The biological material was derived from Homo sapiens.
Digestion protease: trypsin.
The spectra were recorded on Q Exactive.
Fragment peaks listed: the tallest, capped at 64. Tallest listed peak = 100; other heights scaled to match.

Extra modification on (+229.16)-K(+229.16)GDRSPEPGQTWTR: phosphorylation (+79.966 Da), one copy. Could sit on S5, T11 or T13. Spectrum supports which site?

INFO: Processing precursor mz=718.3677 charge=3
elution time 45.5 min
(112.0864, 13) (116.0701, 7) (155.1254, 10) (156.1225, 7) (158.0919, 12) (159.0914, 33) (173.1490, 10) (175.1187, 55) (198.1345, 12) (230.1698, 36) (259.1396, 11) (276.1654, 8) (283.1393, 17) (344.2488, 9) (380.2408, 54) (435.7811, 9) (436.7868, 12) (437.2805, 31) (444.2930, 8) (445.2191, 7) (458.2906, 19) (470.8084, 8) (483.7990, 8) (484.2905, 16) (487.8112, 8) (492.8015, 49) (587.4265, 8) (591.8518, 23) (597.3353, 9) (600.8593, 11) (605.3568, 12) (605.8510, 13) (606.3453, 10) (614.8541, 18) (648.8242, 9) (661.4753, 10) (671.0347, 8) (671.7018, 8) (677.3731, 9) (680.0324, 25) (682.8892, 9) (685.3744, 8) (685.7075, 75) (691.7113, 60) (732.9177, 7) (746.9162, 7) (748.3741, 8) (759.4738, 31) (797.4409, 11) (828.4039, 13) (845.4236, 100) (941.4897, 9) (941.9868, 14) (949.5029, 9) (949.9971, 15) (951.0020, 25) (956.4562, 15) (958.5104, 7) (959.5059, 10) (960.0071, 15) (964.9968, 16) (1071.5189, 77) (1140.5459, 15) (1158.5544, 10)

Assigned site S5: (+229.16)-K(+229.16)GDRS(+79.97)PEPGQTWTR. ion(s): y6 at 748.3741, y7 at 845.4236 and y9 at 1071.5189 | fits: S5 | does not fit: T11. S5 accounts for y6 at 748.3741, y7 at 845.4236 and y9 at 1071.5189, which T13 cannot do.

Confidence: 99%
Annotated peaks: imm R-NH3 at 112.0864, y1-NH3 at 158.0919, imm W at 159.0914, y1 at 175.1187, cleaved tag at 230.1698, y2-NH3 at 259.1396, y2 at 276.1654, PGQ internal at 283.1393, b3 2+ at 380.2408, y3-NH3 at 445.2191, b4 2+ at 458.2906, b5-H3PO4 2+ at 492.8015, b1 at 587.4265, b7-H3PO4 2+ at 605.8510, y11-H3PO4 2+ at 648.8242, b9-H3PO4 2+ at 682.8892, parent-H3PO4 3+ at 685.7075, b10-H3PO4 2+ at 746.9162, y6 at 748.3741, b3 at 759.4738, b11-H3PO4 2+ at 797.4409, y7-NH3 at 828.4039, y7 at 845.4236, y8-H2O at 956.4562, y9 at 1071.5189, y10-H3PO4 at 1140.5459